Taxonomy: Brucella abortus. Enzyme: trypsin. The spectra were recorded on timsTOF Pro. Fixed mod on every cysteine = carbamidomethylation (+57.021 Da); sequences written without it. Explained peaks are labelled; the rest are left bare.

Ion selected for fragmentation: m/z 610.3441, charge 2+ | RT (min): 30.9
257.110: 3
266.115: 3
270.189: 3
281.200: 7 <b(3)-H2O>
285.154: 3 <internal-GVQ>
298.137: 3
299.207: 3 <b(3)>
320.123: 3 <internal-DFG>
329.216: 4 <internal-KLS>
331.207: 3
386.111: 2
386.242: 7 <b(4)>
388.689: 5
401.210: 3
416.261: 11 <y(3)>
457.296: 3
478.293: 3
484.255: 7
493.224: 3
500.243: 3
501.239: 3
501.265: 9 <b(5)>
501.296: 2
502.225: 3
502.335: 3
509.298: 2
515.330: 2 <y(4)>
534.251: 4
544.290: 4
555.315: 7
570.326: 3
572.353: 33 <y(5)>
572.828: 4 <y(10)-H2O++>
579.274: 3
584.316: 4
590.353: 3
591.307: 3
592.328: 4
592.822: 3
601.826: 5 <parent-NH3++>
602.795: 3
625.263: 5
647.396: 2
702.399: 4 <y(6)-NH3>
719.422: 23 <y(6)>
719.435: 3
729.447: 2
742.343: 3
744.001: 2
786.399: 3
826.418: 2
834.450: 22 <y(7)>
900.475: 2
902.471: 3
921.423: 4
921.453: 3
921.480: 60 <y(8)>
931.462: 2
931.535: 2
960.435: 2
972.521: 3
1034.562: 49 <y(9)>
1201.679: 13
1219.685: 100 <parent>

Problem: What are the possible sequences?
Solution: GKLSDFGVQLR (confident, 99%)

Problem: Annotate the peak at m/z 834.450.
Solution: The ion observed at m/z 834.450 is y(7). It represents the last 7 residues (DFGVQLR), charge 1+.

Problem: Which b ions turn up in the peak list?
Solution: b3, b4 and b5.

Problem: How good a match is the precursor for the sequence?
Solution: Calc. m/z 610.3433, error +1.3 ppm.